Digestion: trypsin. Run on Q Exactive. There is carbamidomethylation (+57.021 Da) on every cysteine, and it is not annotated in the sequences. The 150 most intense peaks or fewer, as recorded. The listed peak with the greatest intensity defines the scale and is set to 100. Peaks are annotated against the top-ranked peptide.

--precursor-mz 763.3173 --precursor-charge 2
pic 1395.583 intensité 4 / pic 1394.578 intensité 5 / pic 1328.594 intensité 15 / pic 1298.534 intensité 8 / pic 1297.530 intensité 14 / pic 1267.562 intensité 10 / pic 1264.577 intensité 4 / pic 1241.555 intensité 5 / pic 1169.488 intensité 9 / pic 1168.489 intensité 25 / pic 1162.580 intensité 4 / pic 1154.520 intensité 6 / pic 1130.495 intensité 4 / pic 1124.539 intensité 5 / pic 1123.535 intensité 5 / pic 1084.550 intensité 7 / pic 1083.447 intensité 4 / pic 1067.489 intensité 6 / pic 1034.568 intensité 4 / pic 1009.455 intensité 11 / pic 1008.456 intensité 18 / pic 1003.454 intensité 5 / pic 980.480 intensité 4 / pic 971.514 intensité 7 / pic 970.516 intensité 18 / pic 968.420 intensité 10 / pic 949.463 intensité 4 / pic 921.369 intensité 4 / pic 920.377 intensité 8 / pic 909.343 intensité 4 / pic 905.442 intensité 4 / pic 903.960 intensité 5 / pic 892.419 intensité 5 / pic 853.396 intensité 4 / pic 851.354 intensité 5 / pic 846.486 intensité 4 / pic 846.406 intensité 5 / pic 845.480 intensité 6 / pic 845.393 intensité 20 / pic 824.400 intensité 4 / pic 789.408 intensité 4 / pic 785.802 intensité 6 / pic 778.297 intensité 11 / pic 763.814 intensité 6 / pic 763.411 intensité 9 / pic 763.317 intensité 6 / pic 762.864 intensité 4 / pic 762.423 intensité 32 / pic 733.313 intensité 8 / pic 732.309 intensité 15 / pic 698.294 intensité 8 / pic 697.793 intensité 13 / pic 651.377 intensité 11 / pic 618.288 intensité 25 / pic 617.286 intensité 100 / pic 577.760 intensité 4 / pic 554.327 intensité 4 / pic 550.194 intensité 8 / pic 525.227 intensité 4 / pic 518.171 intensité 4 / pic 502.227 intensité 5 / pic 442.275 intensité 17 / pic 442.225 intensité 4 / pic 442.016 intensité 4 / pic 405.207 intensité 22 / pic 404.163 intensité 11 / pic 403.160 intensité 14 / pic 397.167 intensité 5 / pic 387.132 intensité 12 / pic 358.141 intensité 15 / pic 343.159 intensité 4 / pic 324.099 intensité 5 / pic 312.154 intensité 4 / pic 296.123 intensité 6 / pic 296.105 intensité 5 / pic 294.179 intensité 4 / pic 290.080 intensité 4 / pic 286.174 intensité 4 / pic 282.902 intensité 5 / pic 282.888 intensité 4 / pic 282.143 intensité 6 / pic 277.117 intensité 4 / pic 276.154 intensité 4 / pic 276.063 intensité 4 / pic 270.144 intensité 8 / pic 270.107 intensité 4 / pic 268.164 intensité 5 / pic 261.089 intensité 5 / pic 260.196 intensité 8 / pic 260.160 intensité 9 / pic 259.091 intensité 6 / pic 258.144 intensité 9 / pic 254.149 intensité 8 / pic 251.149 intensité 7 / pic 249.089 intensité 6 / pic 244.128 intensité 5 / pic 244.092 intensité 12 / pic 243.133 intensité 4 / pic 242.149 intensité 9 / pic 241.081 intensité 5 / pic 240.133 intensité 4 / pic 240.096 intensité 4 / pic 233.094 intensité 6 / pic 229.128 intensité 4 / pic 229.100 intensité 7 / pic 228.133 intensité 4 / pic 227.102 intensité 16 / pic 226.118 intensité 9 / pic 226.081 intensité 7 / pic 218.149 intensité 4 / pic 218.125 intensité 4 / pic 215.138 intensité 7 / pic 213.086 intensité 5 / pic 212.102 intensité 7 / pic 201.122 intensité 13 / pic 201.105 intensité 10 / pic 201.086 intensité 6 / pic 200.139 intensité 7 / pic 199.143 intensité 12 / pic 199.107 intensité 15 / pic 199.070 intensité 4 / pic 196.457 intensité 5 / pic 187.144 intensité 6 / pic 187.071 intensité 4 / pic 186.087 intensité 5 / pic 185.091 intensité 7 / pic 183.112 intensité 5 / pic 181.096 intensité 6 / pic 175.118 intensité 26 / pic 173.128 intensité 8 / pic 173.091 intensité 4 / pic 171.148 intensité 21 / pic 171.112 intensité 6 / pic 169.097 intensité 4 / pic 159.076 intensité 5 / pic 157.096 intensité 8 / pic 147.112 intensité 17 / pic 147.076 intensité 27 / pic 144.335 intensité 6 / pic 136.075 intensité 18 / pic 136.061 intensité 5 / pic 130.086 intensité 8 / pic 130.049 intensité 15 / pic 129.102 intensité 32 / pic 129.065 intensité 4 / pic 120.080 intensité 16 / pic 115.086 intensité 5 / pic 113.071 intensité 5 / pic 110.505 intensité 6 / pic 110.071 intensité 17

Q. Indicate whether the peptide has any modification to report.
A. No, there is none to report.

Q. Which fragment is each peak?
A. y1 = 175.118, y3 = 405.207, y5 = 617.286, y6 = 732.309, y7 = 845.393, y8 = 1008.456, y9 = 1168.489, y10 = 1297.530, y11 = 1394.578, y11(2+) = 697.793, b2 = 229.100, b3 = 358.141, b4 = 518.171, b7 = 909.343, y4-H2O = 502.227, a2 = 201.105, p(2+) = 763.317, int PEC = 387.132, int PECY = 550.194, imm. Y = 136.075, y5 isotope = 618.288, y11(2+) isotope = 698.294, y6 isotope = 733.313, p(2+) isotope = 763.814, y8 isotope = 1009.455, y9 isotope = 1169.488, y10 isotope = 1298.534, y11 isotope = 1395.583

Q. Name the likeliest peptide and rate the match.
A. MPECYLDPDTER
Estimated probability: 0.99
Close rivals: -

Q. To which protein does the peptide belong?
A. Desmoplakin b (LOC115591463, A0A671W225), residues 2384 to 2395.

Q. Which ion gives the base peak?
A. m/z 617.286 = y5; the last 5 residues (PDTER), charge 1+.